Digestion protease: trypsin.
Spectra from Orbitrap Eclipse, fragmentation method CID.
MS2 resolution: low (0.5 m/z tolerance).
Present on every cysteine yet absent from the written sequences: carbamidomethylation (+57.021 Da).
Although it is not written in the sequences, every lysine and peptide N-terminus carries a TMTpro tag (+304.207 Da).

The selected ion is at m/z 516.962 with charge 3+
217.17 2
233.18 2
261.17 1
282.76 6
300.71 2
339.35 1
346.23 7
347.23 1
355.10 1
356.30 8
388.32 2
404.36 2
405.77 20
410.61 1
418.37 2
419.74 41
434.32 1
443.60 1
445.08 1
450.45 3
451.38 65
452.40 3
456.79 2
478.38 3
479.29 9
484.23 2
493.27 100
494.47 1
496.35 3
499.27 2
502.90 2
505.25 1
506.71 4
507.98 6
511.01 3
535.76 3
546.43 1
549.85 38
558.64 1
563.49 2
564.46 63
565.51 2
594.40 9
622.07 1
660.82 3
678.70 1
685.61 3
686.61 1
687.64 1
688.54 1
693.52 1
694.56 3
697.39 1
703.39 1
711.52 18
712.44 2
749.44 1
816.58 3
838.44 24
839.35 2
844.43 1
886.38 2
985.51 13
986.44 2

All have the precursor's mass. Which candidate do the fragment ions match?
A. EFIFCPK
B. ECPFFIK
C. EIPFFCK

Best fit: B

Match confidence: 0.99
Peaks accounted for: 451.38 -> y1+, 564.46 -> y2+, 282.76 -> y2++, 711.52 -> y3+, 356.30 -> y3++, 478.38 -> y5++, 594.40 -> b2+, 838.44 -> b4+, 419.74 -> b4++, 985.51 -> b5+, 493.27 -> b5++, 549.85 -> b6++, 694.56 -> y3-NH3+, 511.01 -> precursor-H2O+++, 452.40 -> y1+ isotope, 565.51 -> y2+ isotope, 712.44 -> y3+ isotope, 839.35 -> b4+ isotope, 986.44 -> b5+ isotope